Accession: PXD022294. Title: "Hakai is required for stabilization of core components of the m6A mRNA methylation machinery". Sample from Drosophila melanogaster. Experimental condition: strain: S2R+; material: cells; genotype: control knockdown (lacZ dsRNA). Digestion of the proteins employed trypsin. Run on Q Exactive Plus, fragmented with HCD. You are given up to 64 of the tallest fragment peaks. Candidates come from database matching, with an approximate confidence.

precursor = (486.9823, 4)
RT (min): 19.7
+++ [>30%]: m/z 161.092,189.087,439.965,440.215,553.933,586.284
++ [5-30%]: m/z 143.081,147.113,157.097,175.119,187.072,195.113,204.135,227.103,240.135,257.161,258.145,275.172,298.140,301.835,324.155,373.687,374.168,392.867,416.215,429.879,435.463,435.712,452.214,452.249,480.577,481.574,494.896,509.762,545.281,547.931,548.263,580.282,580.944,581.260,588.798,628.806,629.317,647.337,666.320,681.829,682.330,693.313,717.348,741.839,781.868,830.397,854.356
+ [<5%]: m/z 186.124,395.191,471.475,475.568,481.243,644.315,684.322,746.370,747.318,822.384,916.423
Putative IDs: {"TSPPEAGESADKQKEDQK": 0.99}
Formula: C79H129N23O34
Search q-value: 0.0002
Taxon: Drosophila melanogaster
Observed mass: 1943.900 Da
Assigned peaks: 147.113 y1; 161.092 a2; 187.072 int. GE; 189.087 b2; 195.113 int. PP; 227.103 int. PE; 257.161 y2-H2O; 258.145 a3; 275.172 y2; 298.140 int. PEA; 301.835 y7+++; 324.155 int. PPE; 392.867 y10+++; 395.191 int. PPEA; 439.965 y16++++; 440.215 y16++++ 13C; 452.214 int. PPEAG; 452.249 y7++; 509.762 y8++; 545.281 y9++; 553.933 y15+++; 580.282 y10-NH3++; 581.260 int. PPEAGE; 586.284 y16+++; 588.798 y10++; 644.315 y11-H2O++; 647.337 y5; 681.829 y12++; 682.330 y12++ 13C; 717.348 y13++; 781.868 y14++; 830.397 y15++